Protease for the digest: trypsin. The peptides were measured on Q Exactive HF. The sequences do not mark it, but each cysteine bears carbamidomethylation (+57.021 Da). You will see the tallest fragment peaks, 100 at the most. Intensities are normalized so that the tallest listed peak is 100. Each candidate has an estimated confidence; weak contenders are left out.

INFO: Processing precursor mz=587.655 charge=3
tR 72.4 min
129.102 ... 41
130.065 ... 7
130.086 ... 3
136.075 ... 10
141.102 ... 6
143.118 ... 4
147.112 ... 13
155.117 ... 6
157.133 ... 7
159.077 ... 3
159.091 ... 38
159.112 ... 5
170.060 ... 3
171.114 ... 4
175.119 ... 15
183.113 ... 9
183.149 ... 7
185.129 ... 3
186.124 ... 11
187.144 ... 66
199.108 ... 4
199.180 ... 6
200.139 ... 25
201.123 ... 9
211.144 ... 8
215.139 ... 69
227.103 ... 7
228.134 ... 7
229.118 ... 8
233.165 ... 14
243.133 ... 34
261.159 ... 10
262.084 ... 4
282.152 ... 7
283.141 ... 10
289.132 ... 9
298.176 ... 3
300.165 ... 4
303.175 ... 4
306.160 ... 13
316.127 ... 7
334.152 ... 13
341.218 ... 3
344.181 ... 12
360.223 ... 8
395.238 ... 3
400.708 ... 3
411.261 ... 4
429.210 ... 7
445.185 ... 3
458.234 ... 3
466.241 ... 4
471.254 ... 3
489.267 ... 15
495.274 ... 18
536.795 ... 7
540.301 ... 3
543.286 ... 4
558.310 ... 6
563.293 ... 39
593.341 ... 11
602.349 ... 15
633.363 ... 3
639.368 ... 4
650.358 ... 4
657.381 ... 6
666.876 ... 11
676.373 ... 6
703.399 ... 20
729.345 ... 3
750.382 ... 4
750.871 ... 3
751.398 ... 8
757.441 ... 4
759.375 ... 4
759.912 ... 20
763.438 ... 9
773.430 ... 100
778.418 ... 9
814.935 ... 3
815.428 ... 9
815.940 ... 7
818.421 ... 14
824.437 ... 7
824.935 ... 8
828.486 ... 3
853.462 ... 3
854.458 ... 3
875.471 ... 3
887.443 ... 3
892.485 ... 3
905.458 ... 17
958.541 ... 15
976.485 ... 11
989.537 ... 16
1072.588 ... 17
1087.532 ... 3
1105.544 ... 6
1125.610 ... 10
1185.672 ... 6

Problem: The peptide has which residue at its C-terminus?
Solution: Arginine, i.e. R.

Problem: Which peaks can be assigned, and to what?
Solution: {"175.119": "y1", "303.175": "y3", "466.241": "y4", "563.293": "y5", "282.152": "y5++", "676.373": "y6", "773.430": "y7", "958.541": "y9", "1072.588": "y10", "536.795": "y10++", "1185.672": "y11", "593.341": "y11++", "666.876": "y12++", "759.912": "y13++", "824.437": "y14++", "243.133": "b2", "429.210": "b3", "543.286": "b9++", "471.254": "y9-NH3++", "751.398": "y13-NH3++", "815.428": "y14-H2O++", "215.139": "a2", "183.149": "internal PL-CO", "186.124": "internal GK", "200.139": "internal LN-CO", "211.144": "internal PL", "228.134": "internal LN", "233.165": "internal FL-CO", "261.159": "internal FL", "300.165": "internal NGK", "306.160": "internal WF-CO", "316.127": "internal EW", "334.152": "internal WF", "136.075": "immonium Y", "159.091": "immonium W", "824.935": "y14++ iso1"}

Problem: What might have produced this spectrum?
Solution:
* IEWFLNGKPLPYGAR, probability 0.99
Likely interfering peptide: TITLEVEASDTIENVK (3+), giving y1 147.112, y3 360.223, y4 489.267, b5 558.310, y5 602.349, b6 657.381, y6 703.399, y7 818.421, y8 905.458